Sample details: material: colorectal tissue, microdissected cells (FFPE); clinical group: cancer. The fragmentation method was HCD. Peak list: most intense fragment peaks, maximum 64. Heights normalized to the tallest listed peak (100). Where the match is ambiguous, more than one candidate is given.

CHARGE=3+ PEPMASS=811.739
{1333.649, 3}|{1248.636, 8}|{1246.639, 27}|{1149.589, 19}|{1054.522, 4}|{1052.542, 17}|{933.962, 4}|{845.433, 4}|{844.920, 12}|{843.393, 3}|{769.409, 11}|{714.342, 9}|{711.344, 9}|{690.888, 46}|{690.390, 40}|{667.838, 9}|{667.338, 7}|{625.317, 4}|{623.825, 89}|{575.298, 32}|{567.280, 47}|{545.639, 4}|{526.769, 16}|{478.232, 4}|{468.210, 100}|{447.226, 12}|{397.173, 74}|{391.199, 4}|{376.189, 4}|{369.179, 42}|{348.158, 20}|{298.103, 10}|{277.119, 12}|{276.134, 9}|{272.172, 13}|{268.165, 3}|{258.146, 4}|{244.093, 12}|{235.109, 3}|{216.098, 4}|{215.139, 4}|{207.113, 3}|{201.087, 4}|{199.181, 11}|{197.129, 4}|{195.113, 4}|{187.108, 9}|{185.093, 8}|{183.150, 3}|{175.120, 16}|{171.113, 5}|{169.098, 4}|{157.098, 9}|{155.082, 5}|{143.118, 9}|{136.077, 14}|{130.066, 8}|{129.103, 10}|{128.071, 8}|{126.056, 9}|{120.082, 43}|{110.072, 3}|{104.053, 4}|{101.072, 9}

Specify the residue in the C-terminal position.
R (arginine).

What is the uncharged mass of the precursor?
It is 2432.195 Da, since (m/z − 1.00728) × 3 gives that value.

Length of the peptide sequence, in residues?
It has 23 residues.

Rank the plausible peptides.
(pyro)-QADVAVFEAVSSPPPADLC(cam)HALR - 99%

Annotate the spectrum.
101.072 [immonium Q], 110.072 [immonium H], 120.082 [immonium F], 143.118 [internal-VA-CO], 155.082 [a2], 157.098 [internal-SP-CO], 169.098 [internal-PA], 171.113 [internal-VA], 175.120 [y1], 185.093 [internal-SP], 187.108 [internal-VS], 195.113 [internal-PP], 201.087 [internal-EA], 258.146 [internal-AVS], 277.119 [internal-FE], 298.103 [b3], 348.158 [internal-FEA], 369.179 [a4], 376.189 [internal-VFE], 397.173 [b4], 447.226 [internal-AVFE], 468.210 [b5], 478.232 [internal-PPPAD], 526.769 [y9++], 567.280 [b6], 575.298 [y10++], 623.825 [y11++], 667.338 [y12++], 667.838 [y12++ 13C], 714.342 [b7], 769.409 [y6], 843.393 [b8], 933.962 [y17++], 1052.542 [y9], 1149.589 [y10], 1246.639 [y11]

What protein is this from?
Elongation factor 1-beta (EEF1B2, P24534), residues 32 to 54.

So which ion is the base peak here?
m/z 468.210 is identified as b5, representing the first 5 residues (QADVA), charge 1+.

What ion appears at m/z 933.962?
m/z 933.962, ion y17++, the last 17 residues (FEAVSSPPPADLCHALR), charge 2+.

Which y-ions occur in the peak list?
y1, y6, y9, y10, y11, y12 and y17.